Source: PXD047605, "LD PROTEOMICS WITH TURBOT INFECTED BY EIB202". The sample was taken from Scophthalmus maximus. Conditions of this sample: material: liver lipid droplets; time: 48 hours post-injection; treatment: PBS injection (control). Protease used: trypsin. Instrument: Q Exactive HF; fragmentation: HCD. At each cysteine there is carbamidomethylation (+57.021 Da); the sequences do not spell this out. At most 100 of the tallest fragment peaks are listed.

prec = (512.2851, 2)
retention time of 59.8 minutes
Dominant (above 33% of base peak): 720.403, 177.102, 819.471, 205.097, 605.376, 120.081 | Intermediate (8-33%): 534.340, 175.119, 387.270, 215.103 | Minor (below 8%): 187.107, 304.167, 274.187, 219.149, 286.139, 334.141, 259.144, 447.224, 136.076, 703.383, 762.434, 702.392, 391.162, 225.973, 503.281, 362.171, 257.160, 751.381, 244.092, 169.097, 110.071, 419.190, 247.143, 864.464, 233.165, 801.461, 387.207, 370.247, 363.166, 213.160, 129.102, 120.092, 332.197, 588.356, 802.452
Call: GFVDAFLVR
Chance of being right: 0.99
Runners-up: none
Modifications: none
Formula: C49H74N12O12
Calculated mass: 1022.5549 Da
Error: +0.7 ppm
Share of listed intensity explained: 95%
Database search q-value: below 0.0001
Measured neutral mass: 1022.556 Da
Assignments: 175.119 -> y(1) | 274.187 -> y(2) | 387.270 -> y(3) | 534.340 -> y(4) | 605.376 -> y(5) | 720.403 -> y(6) | 819.471 -> y(7) | 205.097 -> b(2) | 304.167 -> b(3) | 419.190 -> b(4) | 257.160 -> y(2)-NH3 | 370.247 -> y(3)-NH3 | 702.392 -> y(6)-H2O | 703.383 -> y(6)-NH3 | 801.461 -> y(7)-H2O | 802.452 -> y(7)-NH3 | 177.102 -> a(2) | 503.281 -> precursor-H2O 2+ | 187.107 -> int VD-CO | 213.160 -> int LV | 215.103 -> int VD | 219.149 -> int FV-CO | 247.143 -> int FV | 286.139 -> int VDA | 332.197 -> int AFL | 334.141 -> int DAF | 362.171 -> int FVD | 447.224 -> int DAFL | 120.081 -> imm F